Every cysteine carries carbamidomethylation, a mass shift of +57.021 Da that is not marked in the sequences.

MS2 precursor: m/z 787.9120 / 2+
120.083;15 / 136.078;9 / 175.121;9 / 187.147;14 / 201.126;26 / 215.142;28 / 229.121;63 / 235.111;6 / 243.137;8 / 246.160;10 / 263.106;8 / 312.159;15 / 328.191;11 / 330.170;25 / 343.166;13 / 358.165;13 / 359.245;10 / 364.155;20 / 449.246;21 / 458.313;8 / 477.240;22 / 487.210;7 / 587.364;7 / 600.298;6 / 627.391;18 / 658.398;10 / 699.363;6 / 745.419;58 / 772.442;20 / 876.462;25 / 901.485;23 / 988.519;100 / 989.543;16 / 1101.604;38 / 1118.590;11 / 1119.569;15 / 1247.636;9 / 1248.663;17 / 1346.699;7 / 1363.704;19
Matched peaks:
ion	m/z
y7	745.419
y8	876.462
y9	989.543
y10	1118.590
y11	1247.636
y12	1346.699
b2	229.121
b3	328.191
b6	699.363
a2	201.126
TDL-H2O internal	312.159
TDL internal	330.170
EVE internal	358.165
EVEE internal	487.210
Rank 1: VEVEELMPATDLTK
Confidence: highly likely, 90%
Not ruled out: n/a
Matched intensity: 38%
Bonds covered: 6 of 13
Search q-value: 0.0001
Organism: Carnobacterium maltaromaticum
Neutral mass: 1573.809 Da

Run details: Proteolytic enzyme: trypsin. The instrument in this experiment was Q Exactive HF-X; ions were fragmented by HCD.